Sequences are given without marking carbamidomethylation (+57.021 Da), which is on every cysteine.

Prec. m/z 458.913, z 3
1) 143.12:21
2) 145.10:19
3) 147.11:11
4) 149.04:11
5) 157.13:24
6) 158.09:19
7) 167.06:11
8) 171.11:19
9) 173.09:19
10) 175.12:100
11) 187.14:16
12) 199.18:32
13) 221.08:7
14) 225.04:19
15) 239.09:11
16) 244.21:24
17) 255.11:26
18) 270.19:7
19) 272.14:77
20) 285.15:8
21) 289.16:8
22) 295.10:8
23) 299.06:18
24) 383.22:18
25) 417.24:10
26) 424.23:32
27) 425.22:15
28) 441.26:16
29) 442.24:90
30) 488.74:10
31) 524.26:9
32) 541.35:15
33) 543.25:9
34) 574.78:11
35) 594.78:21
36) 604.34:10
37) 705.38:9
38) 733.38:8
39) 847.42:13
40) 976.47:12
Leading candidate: IITAENEETAKR
ID confidence: 0.99
Mods: none
Cleavages seen: 7 of 11
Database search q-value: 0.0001
Protein match: Exocyst complex component Sec8 (EHI_140290, C4M477)
Organism: Entamoeba histolytica
Stretches of unproven order: E8-K11
Peak assignments: 175.12 = y1, 604.34 = y5, 733.38 = y6, 847.42 = y7, 976.47 = y8, 488.74 = y8^2+, 524.26 = y9^2+, 574.78 = y10^2+, 158.09 = y1-17, 199.18 = a2

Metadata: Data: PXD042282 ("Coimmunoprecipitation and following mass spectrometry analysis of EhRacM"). The sample derives from Entamoeba histolytica HM-1:IMSS. Sample details: strain: HM-1:IMSS; material: trophozoites; genotype: empty vector (pEhEx-HA mock); treatment: DSP crosslinking; medium: BIS medium; extract: anti-HA co-immunoprecipitation eluate. The peptides result from digestion with trypsin. Run on Orbitrap Fusion Lumos.